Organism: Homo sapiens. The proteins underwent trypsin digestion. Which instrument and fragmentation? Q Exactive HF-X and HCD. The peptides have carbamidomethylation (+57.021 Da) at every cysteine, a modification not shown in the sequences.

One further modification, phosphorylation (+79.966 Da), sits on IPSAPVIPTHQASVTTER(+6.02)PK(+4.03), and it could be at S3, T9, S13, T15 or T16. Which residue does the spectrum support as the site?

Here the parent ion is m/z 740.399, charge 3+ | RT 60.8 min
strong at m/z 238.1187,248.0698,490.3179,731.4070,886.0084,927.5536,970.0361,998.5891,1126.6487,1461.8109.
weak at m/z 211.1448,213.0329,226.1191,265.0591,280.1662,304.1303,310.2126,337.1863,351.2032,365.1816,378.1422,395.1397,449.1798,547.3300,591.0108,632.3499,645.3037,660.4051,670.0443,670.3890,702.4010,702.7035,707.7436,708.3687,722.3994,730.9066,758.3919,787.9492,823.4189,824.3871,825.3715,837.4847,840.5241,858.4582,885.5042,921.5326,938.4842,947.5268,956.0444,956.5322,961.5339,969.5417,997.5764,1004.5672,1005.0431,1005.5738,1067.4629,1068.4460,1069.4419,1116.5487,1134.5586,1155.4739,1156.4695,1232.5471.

Evidence: y13^2 at 731.4070, y16^2 at 886.0084 and y13 at 1461.8109. Fits S3. Does not fit T9. Localization to S3 is in line with y13^2 at 731.4070, y16^2 at 886.0084 and y9 at 998.5891; localization to S13 is not. Compatible with y13^2 at 731.4070, y16^2 at 886.0084 and y9 at 998.5891: S3. Not compatible: T15. The modification is located at S3, i.e. IPS(+79.97)APVIPTHQASVTTER(+6.02)PK(+4.03).

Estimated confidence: 99%
Interpreted peaks: [(211.14, "b2"), (265.06, "PS(+79.97) internal"), (280.17, "b3-H3PO4"), (310.21, "PVI internal"), (351.20, "b4-H3PO4"), (378.14, "b3"), (449.18, "b4"), (547.33, "b6-H3PO4"), (632.35, "y11^2"), (645.30, "b6"), (660.41, "b7-H3PO4"), (702.70, "y19^3"), (707.74, "p-H3PO4^3"), (722.40, "y13-H2O^2"), (731.41, "y13^2"), (758.39, "b7"), (787.95, "y14^2"), (837.48, "y15^2"), (840.52, "y7"), (886.01, "y16^2"), (921.53, "y17^2"), (927.55, "y8"), (938.48, "b9-H2O"), (956.04, "y18-H3PO4^2"), (998.59, "y9"), (1004.57, "y19-H3PO4^2"), (1126.65, "y10"), (1461.81, "y13")]